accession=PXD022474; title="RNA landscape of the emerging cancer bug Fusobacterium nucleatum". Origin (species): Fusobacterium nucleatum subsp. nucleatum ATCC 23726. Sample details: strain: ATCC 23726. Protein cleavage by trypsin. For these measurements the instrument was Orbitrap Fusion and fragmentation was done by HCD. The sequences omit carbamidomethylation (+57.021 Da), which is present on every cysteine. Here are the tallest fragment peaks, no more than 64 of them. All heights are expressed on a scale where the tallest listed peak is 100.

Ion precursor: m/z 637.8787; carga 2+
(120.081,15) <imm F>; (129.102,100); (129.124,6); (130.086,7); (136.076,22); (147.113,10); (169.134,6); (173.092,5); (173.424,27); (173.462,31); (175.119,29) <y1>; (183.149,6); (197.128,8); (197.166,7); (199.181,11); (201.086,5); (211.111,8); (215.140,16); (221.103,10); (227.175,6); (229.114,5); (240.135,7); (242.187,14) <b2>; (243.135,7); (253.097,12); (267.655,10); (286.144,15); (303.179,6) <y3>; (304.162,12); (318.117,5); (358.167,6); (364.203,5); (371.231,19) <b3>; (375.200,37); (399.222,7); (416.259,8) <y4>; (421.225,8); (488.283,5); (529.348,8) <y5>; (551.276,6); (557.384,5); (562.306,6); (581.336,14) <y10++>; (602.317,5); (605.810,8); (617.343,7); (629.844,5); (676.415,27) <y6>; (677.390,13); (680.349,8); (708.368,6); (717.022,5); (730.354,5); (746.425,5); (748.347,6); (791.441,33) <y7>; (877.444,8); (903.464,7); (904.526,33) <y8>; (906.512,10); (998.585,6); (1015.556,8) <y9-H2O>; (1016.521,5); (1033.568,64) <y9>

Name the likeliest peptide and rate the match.
#1 IKEIDFIIAGR: high

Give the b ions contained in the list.
b2 and b3.

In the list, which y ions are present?
y1, y3, y4, y5, y6, y7, y8, y9 and y10.

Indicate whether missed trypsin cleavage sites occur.
Missed cleavage count: 1; located after K2.

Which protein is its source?
Exodeoxyribonuclease 7 large subunit (xseA, Q8REN3), residues 193 to 203.